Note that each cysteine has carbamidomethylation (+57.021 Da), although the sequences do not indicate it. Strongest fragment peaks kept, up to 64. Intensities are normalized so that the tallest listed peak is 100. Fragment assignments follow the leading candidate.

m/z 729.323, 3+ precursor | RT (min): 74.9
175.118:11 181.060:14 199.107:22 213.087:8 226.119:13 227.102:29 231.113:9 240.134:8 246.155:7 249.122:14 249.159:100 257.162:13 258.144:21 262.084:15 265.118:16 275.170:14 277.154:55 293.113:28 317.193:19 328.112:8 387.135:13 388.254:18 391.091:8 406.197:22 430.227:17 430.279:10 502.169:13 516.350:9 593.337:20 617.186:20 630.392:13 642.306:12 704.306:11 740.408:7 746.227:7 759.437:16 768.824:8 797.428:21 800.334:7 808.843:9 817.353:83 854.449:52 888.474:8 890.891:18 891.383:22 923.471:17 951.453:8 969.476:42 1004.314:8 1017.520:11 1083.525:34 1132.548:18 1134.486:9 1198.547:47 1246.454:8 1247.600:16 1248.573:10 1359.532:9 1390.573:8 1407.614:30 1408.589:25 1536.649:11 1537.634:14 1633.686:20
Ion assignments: a2 = 249.159; y13(2+) = 817.353; b2 = 277.154; y11 = 1407.614; int(PE) = 227.102; int(YE) = 293.113; int(PE-CO) = 199.107; b3 = 406.197; y2-NH3 = 258.144; y13 = 1633.686; int(PECDD) = 617.186; y14(2+) = 890.891; y3 = 388.254; y9 = 1132.548; int(YE-CO) = 265.118; y6 = 759.437; y2 = 275.170; y2-H2O = 257.162; y5 = 630.392; int(PEC) = 387.135; y11(2+) = 704.306; y8 = 1017.520; y12 = 1536.649; y13-NH3(2+) = 808.843; y4 = 516.350; y7 = 888.474; int(CDD) = 391.091; y12(2+) = 768.824; y11-NH3 = 1390.573; int(PECDDE) = 746.227
Best hit: IYEFPECDDEEENKLQK
Chance of being right: 99%
Also possible: none found
Modified residues: only the fixed ones | Molecular formula: C94H140N22O36S | Explained intensity: 54% | From protein: SEPT7 (MEDL_45425, A0A8S3TVI5) | Location: 413-429 | Neutral mass: 2184.947 Da | Order not shown by the fragments: I1-Y2, C7-D8, Q16-K17

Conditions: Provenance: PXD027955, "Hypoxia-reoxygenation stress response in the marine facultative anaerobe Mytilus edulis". Sample: Mytilus edulis. Sample conditions: material: digestive gland mitochondria; extract: phosphoprotein enrichment; treatment: normoxic control. The protease here was trypsin. MS used: Q Exactive.